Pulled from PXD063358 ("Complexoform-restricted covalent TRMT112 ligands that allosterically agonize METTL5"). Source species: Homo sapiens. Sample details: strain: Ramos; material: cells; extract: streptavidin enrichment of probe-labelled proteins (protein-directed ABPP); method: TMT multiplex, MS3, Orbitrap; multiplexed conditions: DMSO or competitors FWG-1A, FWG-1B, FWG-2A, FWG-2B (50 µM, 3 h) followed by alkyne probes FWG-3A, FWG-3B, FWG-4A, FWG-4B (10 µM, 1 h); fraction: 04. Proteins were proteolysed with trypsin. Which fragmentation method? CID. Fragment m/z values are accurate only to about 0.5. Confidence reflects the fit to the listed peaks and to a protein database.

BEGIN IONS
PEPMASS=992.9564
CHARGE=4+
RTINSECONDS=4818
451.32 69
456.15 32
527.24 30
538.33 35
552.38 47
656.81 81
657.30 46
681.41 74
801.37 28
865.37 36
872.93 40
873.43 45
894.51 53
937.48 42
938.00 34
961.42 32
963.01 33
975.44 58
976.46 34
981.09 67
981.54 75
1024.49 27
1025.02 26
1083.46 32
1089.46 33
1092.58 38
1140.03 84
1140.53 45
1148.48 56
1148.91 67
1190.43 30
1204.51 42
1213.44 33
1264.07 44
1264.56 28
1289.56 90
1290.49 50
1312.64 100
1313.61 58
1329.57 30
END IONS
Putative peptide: (ac)-AAAEAANC(cam)IM(ox)EVSC(cam)GQAESSEK(tmtpro)PNAEDM(ox)TSK(tmtpro), 0.90
Calculated monoisotopic mass: 3967.8041 Da
Error: -1.9 ppm
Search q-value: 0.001
Precursor neutral mass: 3967.796 Da
Ions assigned: 1312.64 y9; 1289.56 b12; 451.32 y1; 1313.61 y9 M+1; 1148.48 y25(3+); 1290.49 b12 M+1; 865.37 y18(3+); 538.33 y2; 961.42 b18(2+); 456.15 b5; 527.24 b6; 1329.57 b22(2+); 1190.43 b11; 801.37 b8; 1024.49 y13(2+)